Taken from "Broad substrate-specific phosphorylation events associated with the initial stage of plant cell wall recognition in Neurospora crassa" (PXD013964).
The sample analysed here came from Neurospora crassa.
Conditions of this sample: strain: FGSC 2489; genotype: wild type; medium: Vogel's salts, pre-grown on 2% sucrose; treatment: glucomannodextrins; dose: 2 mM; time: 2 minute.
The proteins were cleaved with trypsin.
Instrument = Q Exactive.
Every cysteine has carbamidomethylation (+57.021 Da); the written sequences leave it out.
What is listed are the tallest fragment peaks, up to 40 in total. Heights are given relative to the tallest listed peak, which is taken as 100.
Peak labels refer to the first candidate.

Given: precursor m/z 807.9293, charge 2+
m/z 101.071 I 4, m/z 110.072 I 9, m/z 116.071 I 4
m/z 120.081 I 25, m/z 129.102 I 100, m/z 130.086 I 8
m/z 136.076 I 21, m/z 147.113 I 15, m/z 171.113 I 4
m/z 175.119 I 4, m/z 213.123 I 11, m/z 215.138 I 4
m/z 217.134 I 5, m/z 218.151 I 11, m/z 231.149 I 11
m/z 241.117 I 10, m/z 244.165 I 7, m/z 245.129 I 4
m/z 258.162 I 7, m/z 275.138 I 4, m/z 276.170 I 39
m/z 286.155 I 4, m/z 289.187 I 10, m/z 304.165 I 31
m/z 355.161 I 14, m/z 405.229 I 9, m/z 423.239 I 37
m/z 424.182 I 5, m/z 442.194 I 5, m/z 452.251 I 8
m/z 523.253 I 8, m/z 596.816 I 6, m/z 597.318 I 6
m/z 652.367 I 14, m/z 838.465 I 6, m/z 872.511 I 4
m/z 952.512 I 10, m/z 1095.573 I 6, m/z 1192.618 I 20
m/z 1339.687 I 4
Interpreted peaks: y1 = 147.113, y2 = 218.151, y3 = 289.187, y4 = 452.251, y6 = 652.367, y8 = 838.465, y9 = 952.512, y10 = 1095.573, y11 = 1192.618, y11^2 = 596.816, y12 = 1339.687, b2 = 276.170, b3 = 423.239, y1-H2O = 129.102, y1-NH3 = 130.086, b2-H2O = 258.162, b3-H2O = 405.229, internal PE(+14.02)-CO = 213.123, internal FP-CO = 217.134, internal PE(+14.02) = 241.117, internal FP = 245.129, internal PE(+14.02)N = 355.161, internal PE(+14.02)NS = 442.194, imm F = 120.081, imm Y = 136.076, y11^2+i = 597.318
Candidate: FKFPE(+14.02)NSVSLYAAK, probability 0.90
Modified residues: methylation on E5
Source protein: 40S ribosomal protein S3 (crp-10, Q7RV52)
Neutral mass: 1613.844 Da
Residues the ladder does not order: F1-K2, S7-V8, S9-L10